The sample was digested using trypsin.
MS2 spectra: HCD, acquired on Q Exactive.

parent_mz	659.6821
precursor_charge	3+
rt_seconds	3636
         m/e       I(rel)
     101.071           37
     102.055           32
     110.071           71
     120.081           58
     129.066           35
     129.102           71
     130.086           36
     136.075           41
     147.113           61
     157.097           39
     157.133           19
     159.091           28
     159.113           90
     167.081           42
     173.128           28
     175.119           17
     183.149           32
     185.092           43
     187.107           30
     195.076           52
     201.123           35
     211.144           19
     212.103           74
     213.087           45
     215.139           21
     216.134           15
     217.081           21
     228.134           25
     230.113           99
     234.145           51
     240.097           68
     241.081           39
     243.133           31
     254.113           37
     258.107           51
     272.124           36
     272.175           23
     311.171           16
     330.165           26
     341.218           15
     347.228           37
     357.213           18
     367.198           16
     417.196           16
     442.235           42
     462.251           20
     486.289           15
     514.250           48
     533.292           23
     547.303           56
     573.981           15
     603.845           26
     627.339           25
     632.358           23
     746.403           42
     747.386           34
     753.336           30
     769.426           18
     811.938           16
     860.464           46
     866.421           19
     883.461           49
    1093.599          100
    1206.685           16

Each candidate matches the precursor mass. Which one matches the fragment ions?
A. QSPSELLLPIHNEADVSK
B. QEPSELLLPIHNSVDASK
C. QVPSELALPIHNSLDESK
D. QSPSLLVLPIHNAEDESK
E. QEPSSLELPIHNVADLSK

Option E: QEPSSLELPIHNVADLSK. b and y ions matched in the spectrum: 2 for A, 5 for B, 3 for C, 2 for D and 16 for E.

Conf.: firm, 99%
Peaks accounted for: {"147.113": "y1", "234.145": "y2", "347.228": "y3", "462.251": "y4", "533.292": "y5", "632.358": "y6", "746.403": "y7", "883.461": "y8", "442.235": "y8^2+", "1093.599": "y10", "547.303": "y10^2+", "1206.685": "y11", "603.845": "y11^2+", "811.938": "y15^2+", "860.464": "y16^2+", "573.981": "y16^3+", "258.107": "b2", "129.102": "y1-H2O", "130.086": "y1-NH3", "216.134": "y2-H2O", "240.097": "b2-H2O", "241.081": "b2-NH3", "753.336": "b7-H2O", "866.421": "b8-H2O", "101.071": "a1", "230.113": "a2", "157.097": "PS-CO internal", "167.081": "PS-H2O internal", "173.128": "SL-CO internal", "183.149": "LP-CO internal", "185.092": "PS internal", "201.123": "SL internal", "211.144": "LP internal", "215.139": "LE-CO internal", "243.133": "LE internal", "254.113": "PSS-H2O internal", "272.124": "PSS internal", "330.165": "SLE internal", "417.196": "SSLE internal", "514.250": "PSSLE internal", "102.055": "imm. E", "110.071": "imm. H"}